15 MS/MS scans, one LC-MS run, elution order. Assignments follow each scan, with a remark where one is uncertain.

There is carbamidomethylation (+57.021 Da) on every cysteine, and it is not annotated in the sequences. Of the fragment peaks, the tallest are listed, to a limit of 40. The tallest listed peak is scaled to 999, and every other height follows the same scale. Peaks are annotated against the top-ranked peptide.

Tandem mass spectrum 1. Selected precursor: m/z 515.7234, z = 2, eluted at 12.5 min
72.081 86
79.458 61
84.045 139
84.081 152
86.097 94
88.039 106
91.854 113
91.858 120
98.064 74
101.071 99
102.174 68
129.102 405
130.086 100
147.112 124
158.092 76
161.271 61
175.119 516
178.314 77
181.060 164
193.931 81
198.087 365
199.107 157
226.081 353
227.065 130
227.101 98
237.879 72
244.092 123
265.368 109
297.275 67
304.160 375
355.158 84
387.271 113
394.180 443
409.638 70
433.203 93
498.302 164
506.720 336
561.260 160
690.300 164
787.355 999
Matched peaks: 84.045 imm. E-H2O; 88.039 imm. D; 101.071 a1; 158.092 y1-NH3; 175.119 y1; 199.107 internal PE-CO; 226.081 b2-H2O; 227.065 b2-NH3; 227.101 internal PE; 244.092 b2; 304.160 y2; 355.158 internal PEQ; 394.180 y6++; 433.203 y3; 506.720 prec-H2O++; 561.260 y4; 690.300 y5; 787.355 y6
Candidate: QDPEQEER
Posterior probability: 99%
Modifications: none

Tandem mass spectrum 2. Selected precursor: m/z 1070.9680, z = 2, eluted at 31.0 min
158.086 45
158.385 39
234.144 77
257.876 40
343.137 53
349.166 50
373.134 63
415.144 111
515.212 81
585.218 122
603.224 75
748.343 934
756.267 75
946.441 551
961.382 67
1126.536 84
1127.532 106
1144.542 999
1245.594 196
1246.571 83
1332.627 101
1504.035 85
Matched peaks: 234.144 y2; 349.166 y3; 415.144 b4-H2O; 603.224 b6-H2O; 748.343 y7; 946.441 y9; 1126.536 y11-H2O; 1127.532 y11-NH3; 1144.542 y11; 1245.594 y12; 1332.627 y13
Candidate: ETSDSTSTSTPTPTPSTNDSK
Posterior probability: 90%
Modifications: none

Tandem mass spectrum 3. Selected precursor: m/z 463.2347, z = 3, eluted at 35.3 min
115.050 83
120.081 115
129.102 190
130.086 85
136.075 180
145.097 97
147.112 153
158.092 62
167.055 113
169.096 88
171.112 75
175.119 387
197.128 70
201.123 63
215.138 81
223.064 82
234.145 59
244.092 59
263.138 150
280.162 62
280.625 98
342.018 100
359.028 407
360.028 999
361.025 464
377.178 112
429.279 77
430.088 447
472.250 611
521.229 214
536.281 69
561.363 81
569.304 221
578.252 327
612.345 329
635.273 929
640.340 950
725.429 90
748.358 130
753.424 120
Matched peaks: 115.050 internal GG; 158.092 y1-NH3; 169.096 internal PA; 171.112 internal LG; 175.119 y1; 280.625 y6-H2O++; 377.178 y3; 472.250 b4; 521.229 y5; 569.304 b5; 578.252 y6; 612.345 a6; 635.273 y7; 640.340 b6; 725.429 a7; 748.358 y8; 753.424 b7
Candidate: SRLDPALGGGSSDR
Posterior probability: 99%
Modifications: none

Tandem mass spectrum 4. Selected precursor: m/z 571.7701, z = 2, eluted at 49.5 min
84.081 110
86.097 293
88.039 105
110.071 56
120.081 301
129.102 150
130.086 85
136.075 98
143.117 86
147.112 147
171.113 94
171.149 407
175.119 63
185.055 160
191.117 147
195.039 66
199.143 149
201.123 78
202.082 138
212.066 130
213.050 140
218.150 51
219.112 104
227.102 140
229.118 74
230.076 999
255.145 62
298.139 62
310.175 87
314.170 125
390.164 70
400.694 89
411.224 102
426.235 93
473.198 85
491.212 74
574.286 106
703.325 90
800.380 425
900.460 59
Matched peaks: 84.081 imm. K-NH3; 86.097 imm. L/I; 88.039 a1; 129.102 y1-H2O; 130.086 y1-NH3; 136.075 imm. Y; 147.112 y1; 202.082 a2; 212.066 b2-H2O; 213.050 b2-NH3; 227.102 internal PE; 230.076 b2; 310.175 y2; 390.164 internal PEY; 400.694 y6++; 411.224 y3; 491.212 internal PEYT; 574.286 y4; 703.325 y5; 800.380 y6
Candidate: DNLPEYTYK
Posterior probability: 99%
Modifications: none

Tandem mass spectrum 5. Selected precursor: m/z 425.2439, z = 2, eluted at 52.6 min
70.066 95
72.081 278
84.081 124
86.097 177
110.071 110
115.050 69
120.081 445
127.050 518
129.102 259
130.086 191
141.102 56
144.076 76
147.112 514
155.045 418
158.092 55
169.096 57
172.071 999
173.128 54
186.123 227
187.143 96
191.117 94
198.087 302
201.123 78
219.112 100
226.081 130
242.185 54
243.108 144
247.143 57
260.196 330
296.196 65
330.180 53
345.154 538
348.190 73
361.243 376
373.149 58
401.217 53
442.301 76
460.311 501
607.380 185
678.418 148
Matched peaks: 72.081 imm. V; 84.081 imm. K-NH3; 86.097 imm. L/I; 120.081 imm. F; 129.102 y1-H2O; 130.086 y1-NH3; 144.076 a2; 147.112 y1; 155.045 b2-NH3; 172.071 b2; 173.128 internal VT-CO; 191.117 internal AF-CO; 201.123 internal VT; 219.112 internal AF; 226.081 b3-NH3; 242.185 y2-H2O; 243.108 b3; 247.143 internal FV; 260.196 y2; 330.180 internal FVT-H2O; 348.190 internal FVT; 361.243 y3; 373.149 b4-NH3; 442.301 y4-H2O; 460.311 y4; 607.380 y5; 678.418 y6
Candidate: GNAFVTLK
Posterior probability: 99%
Modifications: none

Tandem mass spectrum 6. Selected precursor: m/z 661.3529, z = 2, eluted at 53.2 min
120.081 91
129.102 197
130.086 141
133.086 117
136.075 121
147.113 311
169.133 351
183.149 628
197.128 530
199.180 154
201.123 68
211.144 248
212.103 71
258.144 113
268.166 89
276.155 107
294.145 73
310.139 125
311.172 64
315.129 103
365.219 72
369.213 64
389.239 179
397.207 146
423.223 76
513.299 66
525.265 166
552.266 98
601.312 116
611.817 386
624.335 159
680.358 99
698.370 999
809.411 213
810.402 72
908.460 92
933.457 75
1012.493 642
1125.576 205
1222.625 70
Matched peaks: 129.102 y1-H2O; 130.086 y1-NH3; 147.113 y1; 169.133 a2; 183.149 internal PI-CO; 197.128 b2; 211.144 internal PI; 258.144 y2-H2O; 268.166 internal PIG; 276.155 y2; 310.139 internal PPD; 315.129 internal GEQ; 389.239 y3; 397.207 internal PIGE; 423.223 internal PPDI; 525.265 internal PIGEQ; 552.266 internal PPDIE; 601.312 y5; 611.817 y11++; 624.335 b6; 680.358 y6-H2O; 698.370 y6; 933.457 b9; 1012.493 y9; 1125.576 y10; 1222.625 y11
Candidate: VPIGEQPPDIEK
Posterior probability: 99%
Modifications: none

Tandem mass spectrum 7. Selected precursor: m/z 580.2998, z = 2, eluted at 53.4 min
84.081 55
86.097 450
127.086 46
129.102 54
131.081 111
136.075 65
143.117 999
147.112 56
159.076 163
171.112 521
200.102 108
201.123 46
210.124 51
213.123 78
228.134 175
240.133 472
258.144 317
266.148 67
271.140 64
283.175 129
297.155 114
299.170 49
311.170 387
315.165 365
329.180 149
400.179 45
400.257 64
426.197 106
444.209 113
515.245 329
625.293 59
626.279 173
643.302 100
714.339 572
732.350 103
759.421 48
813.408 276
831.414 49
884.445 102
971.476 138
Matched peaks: 84.081 imm. K-NH3; 86.097 imm. L/I; 129.102 y1-H2O; 147.112 y1; 201.123 y2-NH3; 240.133 b2-H2O; 258.144 b2; 315.165 y6-NH3++; 515.245 y5-H2O; 884.445 y8-H2O
Candidate: KEQQLEDAAK
Posterior probability: 60%
Runners-up: anything else, probability 40%

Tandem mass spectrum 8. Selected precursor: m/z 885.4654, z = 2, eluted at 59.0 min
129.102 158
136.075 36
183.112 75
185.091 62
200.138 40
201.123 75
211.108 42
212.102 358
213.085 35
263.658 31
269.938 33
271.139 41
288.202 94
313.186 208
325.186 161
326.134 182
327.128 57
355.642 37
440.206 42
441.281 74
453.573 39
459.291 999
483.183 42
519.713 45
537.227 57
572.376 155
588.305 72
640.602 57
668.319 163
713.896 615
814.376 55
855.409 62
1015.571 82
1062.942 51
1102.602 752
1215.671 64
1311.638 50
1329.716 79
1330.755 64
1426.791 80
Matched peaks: 129.102 y1-H2O; 185.091 internal PS; 201.123 a2; 211.108 b2-H2O; 212.102 internal PN; 213.085 internal DP; 313.186 internal PSK; 325.186 internal PNI; 326.134 b3-H2O; 327.128 internal DPN; 441.281 y4-H2O; 459.291 y4; 537.227 b5-H2O; 572.376 y5; 668.319 b6; 713.896 y13++; 1015.571 y9; 1102.602 y10; 1215.671 y11; 1311.638 b12; 1329.716 y12; 1426.791 y13
Candidate: EVDPNISESNILPSKK
Posterior probability: 90%
Modifications: none

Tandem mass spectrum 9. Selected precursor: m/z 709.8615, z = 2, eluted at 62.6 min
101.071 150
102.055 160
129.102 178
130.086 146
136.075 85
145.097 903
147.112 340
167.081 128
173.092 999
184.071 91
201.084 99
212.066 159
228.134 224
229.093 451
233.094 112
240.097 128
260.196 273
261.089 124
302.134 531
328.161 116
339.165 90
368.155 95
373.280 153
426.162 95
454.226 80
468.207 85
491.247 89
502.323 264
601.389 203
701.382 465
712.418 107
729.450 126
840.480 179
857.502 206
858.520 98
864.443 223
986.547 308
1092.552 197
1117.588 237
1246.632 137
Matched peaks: 101.071 imm. Q; 102.055 imm. E; 129.102 y1-H2O; 130.086 y1-NH3; 145.097 a2; 147.112 y1; 173.092 b2; 201.084 internal AE; 228.134 internal QV; 233.094 internal EM-CO; 260.196 y2; 261.089 internal EM; 302.134 b3; 373.280 y3; 502.323 y4; 601.389 y5; 712.418 y6-NH3; 729.450 y6; 840.480 y7-NH3; 857.502 y7; 986.547 y8; 1117.588 y9; 1246.632 y10
Candidate: TAEMEQQVEILK
Posterior probability: 99%
Modifications: none

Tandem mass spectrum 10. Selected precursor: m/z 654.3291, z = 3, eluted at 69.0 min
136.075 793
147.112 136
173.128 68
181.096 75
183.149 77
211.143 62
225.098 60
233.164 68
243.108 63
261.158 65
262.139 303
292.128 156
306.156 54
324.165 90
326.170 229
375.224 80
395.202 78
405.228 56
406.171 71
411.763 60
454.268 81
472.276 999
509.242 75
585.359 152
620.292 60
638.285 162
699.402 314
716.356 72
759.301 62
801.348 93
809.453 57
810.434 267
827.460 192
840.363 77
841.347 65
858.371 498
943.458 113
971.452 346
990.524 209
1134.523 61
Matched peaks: 136.075 imm. Y; 147.112 y1; 183.149 internal LP-CO; 211.143 internal LP; 225.098 internal SH; 243.108 internal QN; 262.139 y2; 292.128 internal YQ; 306.156 b3-H2O; 324.165 b3; 326.170 internal PLD; 375.224 y3; 395.202 b4; 405.228 y7-H2O++; 406.171 internal YQN; 454.268 y4-H2O; 472.276 y4; 509.242 b5; 585.359 y5; 638.285 b6; 699.402 y6; 801.348 b7; 809.453 y7-H2O; 810.434 y7-NH3; 827.460 y7; 840.363 b8-H2O; 841.347 b8-NH3; 858.371 b8; 943.458 a9; 971.452 b9; 990.524 y8; 1134.523 b10
Candidate: VSHANEYGLYQNLPLDK
Posterior probability: 99%
Modifications: none

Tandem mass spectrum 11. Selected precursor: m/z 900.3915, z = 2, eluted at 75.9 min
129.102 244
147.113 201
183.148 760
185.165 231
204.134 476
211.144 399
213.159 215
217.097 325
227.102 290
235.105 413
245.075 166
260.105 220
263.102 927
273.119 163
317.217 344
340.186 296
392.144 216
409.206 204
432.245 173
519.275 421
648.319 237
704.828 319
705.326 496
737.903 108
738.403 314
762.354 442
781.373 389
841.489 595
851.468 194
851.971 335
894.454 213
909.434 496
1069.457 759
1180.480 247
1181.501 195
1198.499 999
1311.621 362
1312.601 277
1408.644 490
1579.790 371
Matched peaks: 129.102 y1-H2O; 147.113 y1; 183.148 internal PI-CO; 204.134 y2; 211.144 internal PI; 227.102 internal EP; 235.105 a2; 245.075 internal DE; 263.102 b2; 317.217 y3; 340.186 internal EPI; 392.144 b3; 432.245 y4; 519.275 y5; 648.319 y6; 704.828 y12++; 705.326 y12++ isotope; 762.354 y7; 909.434 y8; 1069.457 y9; 1180.480 y10-H2O; 1198.499 y10; 1408.644 y12
Candidate: FDEPIECFNESDLGK
Posterior probability: 99%
Modifications: only the fixed ones

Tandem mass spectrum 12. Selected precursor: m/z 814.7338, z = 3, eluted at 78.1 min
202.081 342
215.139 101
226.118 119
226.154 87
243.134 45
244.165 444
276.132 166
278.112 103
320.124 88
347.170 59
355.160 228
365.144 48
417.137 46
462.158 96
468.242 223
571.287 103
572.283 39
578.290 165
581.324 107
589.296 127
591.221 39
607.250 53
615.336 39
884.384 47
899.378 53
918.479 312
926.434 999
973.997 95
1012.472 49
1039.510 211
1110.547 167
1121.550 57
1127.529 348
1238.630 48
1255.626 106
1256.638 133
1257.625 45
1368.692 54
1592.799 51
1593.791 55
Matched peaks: 202.081 b2; 215.139 internal EL-CO; 226.118 internal QP; 226.154 y2-H2O; 243.134 internal EL; 244.165 y2; 278.112 internal NY; 355.160 internal PQE; 365.144 b3; 462.158 b4-NH3; 468.242 internal PQEL; 581.324 internal PQELI; 607.250 b5; 615.336 y5; 918.479 y15++; 973.997 y16-NH3++; 1012.472 y8-H2O; 1039.510 y17++; 1127.529 y9; 1255.626 y10; 1256.638 y10 isotope; 1368.692 y11; 1593.791 y13-NH3
Candidate: SNYNQPQELIKPNWDEELPK
Posterior probability: 90%
Modifications: none

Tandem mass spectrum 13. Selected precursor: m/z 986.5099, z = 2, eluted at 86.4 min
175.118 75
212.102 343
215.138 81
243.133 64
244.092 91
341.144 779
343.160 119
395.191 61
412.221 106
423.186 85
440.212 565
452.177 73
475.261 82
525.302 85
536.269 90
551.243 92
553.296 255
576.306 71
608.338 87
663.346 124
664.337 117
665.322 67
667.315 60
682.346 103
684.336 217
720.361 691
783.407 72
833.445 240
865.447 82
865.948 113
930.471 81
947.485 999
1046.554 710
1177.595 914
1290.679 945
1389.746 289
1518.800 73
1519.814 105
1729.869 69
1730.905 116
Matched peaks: 175.118 y1; 212.102 internal PN; 215.138 a2; 243.133 b2; 244.092 internal NE; 341.144 internal EPN; 343.160 internal NEV; 440.212 internal PNEV; 475.261 y5; 553.296 internal PNEVL; 576.306 y6; 663.346 y7; 684.336 internal PNEVLM; 720.361 y8; 833.445 y9; 865.447 y17++; 865.948 y17++ isotope; 947.485 y10; 1046.554 y11; 1177.595 y12; 1290.679 y13; 1389.746 y14; 1518.800 y15; 1519.814 y15 isotope; 1729.869 y17
Candidate: LEPNEVLMVNIGSTATGAR
Posterior probability: 99%
Modifications: none

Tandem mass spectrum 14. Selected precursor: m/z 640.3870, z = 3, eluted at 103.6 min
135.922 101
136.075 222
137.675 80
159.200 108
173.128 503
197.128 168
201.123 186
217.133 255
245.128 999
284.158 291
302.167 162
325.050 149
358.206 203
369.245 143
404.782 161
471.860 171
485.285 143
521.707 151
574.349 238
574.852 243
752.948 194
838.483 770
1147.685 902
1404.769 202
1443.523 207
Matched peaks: 173.128 a2; 197.128 internal PV; 201.123 b2; 217.133 internal PF-CO; 245.128 internal PF; 284.158 b3-H2O; 302.167 b3; 485.285 y5; 574.349 y11++; 574.852 y11++ isotope; 752.948 y14++; 838.483 y8; 1147.685 y11
Candidate: SLTIPFLPVLPQKPGGVR
Posterior probability: 90%
Modifications: none

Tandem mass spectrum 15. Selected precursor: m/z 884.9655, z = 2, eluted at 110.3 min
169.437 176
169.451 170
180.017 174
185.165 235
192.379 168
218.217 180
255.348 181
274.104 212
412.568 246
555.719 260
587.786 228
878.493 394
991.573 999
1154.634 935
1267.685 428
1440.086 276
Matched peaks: 274.104 internal SGE; 878.493 y7; 991.573 y8; 1154.634 y9
Candidate: IDSGELYIAPQLFFR
Posterior probability: 60%
Runners-up: anything else, probability 40%

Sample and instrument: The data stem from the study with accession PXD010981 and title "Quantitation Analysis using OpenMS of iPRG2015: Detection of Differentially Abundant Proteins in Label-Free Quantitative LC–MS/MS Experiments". Material from Saccharomyces cerevisiae was analysed. Sample conditions: strain: S288c (ATCC 204508); material: tryptic digest of whole cells with spiked-in protein digests; spike-in mixture: sample 1. Digested with trypsin. Peptides were fragmented with HCD and the spectra were recorded on Q Exactive.